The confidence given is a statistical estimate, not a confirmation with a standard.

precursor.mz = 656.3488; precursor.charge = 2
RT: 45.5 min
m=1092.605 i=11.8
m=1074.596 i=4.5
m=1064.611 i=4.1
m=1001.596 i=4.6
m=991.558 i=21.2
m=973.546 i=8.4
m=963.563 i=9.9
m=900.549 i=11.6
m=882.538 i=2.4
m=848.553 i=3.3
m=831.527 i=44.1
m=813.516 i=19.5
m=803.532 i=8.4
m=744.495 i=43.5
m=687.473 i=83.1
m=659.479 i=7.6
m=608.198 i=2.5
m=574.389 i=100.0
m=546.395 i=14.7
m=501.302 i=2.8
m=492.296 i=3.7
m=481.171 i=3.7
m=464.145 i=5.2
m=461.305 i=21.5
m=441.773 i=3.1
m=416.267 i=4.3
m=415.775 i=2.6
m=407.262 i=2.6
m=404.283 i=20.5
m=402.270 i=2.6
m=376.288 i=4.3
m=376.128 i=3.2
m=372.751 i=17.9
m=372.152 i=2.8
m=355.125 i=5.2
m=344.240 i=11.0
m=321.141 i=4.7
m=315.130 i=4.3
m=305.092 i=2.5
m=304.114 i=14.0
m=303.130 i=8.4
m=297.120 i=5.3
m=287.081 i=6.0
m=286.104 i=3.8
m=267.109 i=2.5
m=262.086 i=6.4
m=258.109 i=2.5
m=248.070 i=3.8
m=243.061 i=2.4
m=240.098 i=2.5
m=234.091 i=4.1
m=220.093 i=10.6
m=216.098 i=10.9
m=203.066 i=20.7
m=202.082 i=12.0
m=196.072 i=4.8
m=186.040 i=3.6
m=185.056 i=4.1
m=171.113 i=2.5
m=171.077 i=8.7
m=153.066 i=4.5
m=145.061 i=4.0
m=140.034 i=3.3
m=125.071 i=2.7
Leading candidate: [TMTpro]-VGLIGSC[Carbamidomethyl]TNS, probability 0.99
Modifications: a TMTpro tag on the N-terminus and carbamidomethylation on C7; Formula: C48[13C]7H95N13[15N]2O19S; Monoisotopic mass: 1310.6825 Da; Explained intensity: 80%; Bond coverage: 8 of 9; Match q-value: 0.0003; Taxon: Mus musculus
Ions assigned:
574.389	b3
687.473	b4
831.527	b6
744.495	b5
461.305	b2
991.558	b7
203.066	y2-NH3
404.283	b1
813.516	b6-H2O
546.395	a3
304.114	y3-NH3
202.082	y2-H2O
1092.605	b8
216.098	TN internal
220.093	y2
963.563	a7
973.546	b7-H2O
303.130	y3-H2O
803.532	a6
659.479	a4
262.086	C[Carbamidomethyl]T internal
287.081	GSC[Carbamidomethyl]-H2O internal
464.145	y4-NH3
321.141	y3
1074.596	b8-H2O
376.288	a1
1064.611	a8
234.091	C[Carbamidomethyl]T-CO internal
145.061	GS internal
248.070	SC[Carbamidomethyl] internal
481.171	y4
376.128	C[Carbamidomethyl]TN internal
608.198	y6-NH3
305.092	GSC[Carbamidomethyl] internal
171.113	GL internal

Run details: Sampled organism(s): Mus musculus. The sample: extract: streptavidin-enriched biotinylated proteins; fraction: fraction 7. The peptides result from digestion with trypsin. Fragmentation method: HCD.